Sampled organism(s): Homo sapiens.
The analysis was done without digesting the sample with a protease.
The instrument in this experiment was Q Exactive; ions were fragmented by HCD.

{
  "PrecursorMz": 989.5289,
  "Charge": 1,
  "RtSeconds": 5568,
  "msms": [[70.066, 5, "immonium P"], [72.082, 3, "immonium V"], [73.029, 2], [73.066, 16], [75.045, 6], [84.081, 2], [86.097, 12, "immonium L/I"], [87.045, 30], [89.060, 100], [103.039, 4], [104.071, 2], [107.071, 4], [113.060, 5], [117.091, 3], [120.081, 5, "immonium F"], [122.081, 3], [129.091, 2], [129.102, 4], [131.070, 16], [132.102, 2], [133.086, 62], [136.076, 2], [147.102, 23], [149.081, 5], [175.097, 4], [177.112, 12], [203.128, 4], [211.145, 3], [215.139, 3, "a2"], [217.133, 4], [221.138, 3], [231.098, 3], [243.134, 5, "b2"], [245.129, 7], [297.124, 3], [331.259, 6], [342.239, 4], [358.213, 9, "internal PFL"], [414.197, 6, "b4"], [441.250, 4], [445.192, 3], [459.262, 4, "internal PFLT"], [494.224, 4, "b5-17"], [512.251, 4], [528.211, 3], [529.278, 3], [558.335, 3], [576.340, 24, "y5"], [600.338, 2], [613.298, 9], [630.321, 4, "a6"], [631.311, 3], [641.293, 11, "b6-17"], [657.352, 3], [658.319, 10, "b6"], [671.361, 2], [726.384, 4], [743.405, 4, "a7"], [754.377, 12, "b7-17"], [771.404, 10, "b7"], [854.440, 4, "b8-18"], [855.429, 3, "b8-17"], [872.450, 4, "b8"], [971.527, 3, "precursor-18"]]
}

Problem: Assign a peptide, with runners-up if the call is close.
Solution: LEGNPFLTV (very high)

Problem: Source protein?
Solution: Leucine-rich repeat and WD repeat-containing protein 1 (LRWD1, Q9UFC0), residues 98 to 106.